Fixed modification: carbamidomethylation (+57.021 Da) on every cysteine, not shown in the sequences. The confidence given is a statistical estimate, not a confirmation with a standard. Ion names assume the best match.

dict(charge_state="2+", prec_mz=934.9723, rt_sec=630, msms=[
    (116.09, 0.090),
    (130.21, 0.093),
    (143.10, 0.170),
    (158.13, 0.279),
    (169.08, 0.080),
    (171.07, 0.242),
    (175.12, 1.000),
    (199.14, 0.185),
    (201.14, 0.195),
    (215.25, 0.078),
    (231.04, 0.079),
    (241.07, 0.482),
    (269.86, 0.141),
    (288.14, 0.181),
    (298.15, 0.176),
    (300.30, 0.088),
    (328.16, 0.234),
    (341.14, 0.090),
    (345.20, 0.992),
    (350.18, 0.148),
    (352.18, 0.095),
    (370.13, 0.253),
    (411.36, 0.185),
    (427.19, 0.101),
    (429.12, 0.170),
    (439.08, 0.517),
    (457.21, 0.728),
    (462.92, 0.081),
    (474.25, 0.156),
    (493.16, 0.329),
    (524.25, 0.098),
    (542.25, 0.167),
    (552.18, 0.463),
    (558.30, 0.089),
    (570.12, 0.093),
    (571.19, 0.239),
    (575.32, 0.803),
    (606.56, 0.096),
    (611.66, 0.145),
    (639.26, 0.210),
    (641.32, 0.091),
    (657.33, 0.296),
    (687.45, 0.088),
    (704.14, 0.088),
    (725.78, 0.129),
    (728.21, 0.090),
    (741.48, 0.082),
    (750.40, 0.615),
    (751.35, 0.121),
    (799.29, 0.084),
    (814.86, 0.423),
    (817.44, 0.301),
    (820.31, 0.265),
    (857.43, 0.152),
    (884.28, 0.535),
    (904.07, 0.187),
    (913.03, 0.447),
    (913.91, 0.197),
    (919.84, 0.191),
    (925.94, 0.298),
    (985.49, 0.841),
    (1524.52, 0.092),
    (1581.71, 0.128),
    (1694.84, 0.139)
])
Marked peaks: 175.12 -> y1, 288.14 -> y2, 345.20 -> y3, 474.25 -> y4, 575.32 -> y5, 817.44 -> y7, 985.49 -> y9, 493.16 -> y9 2+, 750.40 -> y14 2+, 814.86 -> y15 2+, 241.07 -> b2, 370.13 -> b3, 457.21 -> b4, 570.12 -> b5, 657.33 -> b6, 728.21 -> b7, 884.28 -> b8, 1581.71 -> b15, 1694.84 -> b16, 158.13 -> y1-NH3, 328.16 -> y3-NH3, 558.30 -> y5-NH3, 641.32 -> y12-H2O 2+, 741.48 -> y14-H2O 2+, 352.18 -> b3-H2O, 439.08 -> b4-H2O, 552.18 -> b5-H2O, 639.26 -> b6-H2O, 429.12 -> a4, 542.25 -> a5, 925.94 -> prec-H2O 2+
Sequence: (pyro)-QEESLSARPALETEGLR
Estimated confidence: 99%
Close rivals: n/a
Molecular formula: C78H129N23O30
Error: +1.3 ppm
Cleavages seen: 13 of 16

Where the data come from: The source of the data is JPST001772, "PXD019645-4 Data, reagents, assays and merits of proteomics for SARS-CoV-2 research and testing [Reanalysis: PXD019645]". Spectral libraries for DIA and PRM assays of viral proteins were also generated. The enzyme used for digestion was trypsin. The instrument in this experiment was Orbitrap Fusion Lumos. Fragments were measured at unit resolution, so match them within 0.5 m/z.